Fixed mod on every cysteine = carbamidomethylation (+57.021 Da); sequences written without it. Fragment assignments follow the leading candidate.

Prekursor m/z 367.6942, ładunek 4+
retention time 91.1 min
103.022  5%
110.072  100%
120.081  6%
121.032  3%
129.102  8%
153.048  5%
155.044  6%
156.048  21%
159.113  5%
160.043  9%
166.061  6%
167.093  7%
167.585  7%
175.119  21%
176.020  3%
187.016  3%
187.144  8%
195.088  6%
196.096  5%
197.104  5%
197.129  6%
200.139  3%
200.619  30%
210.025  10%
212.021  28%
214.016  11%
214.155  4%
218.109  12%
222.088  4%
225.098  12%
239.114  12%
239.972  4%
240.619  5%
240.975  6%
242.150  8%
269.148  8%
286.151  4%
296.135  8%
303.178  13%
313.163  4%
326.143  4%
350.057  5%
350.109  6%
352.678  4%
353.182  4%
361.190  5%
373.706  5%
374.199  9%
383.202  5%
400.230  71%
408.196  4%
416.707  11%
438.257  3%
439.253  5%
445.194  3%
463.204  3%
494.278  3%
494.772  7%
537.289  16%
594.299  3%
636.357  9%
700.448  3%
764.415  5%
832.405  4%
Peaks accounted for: y1 = 175.119, y2 = 303.178, y3 = 400.230, y3++ = 200.619, y4 = 537.289, y4++ = 269.148, y5 = 636.357, y6 = 764.415, y7++ = 439.253, b2 = 239.114, b3 = 326.143, b4 = 463.204, b5++ = 296.135, b6++ = 352.678, b7 = 832.405, b7++ = 416.707, y2-NH3 = 286.151, y3-NH3 = 383.202, y6-NH3++ = 374.199, y8-NH3++ = 494.772, b4-H2O = 445.194, b7-NH3++ = 408.196, internal-HS-CO = 197.104, internal-QL-CO = 214.155, internal-HS = 225.098, internal-QL = 242.150, H immonium = 110.072
Sequence: THSHQLQVHPQR
Probability correct: 99%
Modifications: none
Theoretical neutral mass: 1466.7491 Da
Backbone bonds with an ion: 10 of 11
Protein: Oleosin 5 (At3g01570, Q9SS98)
Position in protein: 6-17
Taxon: Arabidopsis thaliana

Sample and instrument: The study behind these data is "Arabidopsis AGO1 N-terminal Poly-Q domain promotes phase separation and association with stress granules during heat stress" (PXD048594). Species: Arabidopsis thaliana. Conditions of this sample: material: seedlings, GFP immunoprecipitate. Proteolysis was carried out with trypsin. MS instrument: Q Exactive Plus.